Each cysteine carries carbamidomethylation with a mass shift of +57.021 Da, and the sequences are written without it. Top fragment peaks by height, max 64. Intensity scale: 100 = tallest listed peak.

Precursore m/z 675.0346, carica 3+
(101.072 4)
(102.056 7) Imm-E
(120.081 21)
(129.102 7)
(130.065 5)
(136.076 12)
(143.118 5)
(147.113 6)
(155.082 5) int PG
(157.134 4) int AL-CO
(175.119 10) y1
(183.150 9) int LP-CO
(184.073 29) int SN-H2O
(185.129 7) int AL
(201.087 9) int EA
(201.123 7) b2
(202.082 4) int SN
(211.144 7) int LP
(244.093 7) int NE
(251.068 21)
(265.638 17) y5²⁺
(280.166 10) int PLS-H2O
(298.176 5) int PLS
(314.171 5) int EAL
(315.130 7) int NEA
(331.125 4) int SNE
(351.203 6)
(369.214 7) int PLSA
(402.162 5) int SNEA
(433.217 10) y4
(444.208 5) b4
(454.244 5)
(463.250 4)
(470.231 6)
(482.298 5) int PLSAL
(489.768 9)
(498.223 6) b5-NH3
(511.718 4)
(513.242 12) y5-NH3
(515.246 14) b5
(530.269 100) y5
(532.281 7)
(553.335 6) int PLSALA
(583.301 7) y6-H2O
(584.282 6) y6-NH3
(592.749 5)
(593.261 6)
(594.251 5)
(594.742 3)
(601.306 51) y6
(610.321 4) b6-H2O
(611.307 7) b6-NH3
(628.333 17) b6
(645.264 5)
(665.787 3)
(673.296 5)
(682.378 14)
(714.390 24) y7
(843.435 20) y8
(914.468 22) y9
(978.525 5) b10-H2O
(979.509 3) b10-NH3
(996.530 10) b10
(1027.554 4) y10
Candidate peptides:
* LSNEALPLSALAELAPGNSR (prob. 99%)
PTMs: none
Theoretical neutral mass: 2022.0746 Da
Error: +3.7 ppm
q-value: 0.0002
From protein: CBM20 domain-containing protein (D9Q98_005918, A0A9D4Z0V3)
Species: Chlorella vulgaris
Precursor neutral mass: 2022.082 Da

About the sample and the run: The sample is from Chlorella vulgaris. Conditions of this sample: material: whole cells; treatment: spark discharge; extract: pellet; time: directly processed. Proteins were cut into peptides with trypsin. Peptides were fragmented with HCD and the spectra were recorded on Q Exactive.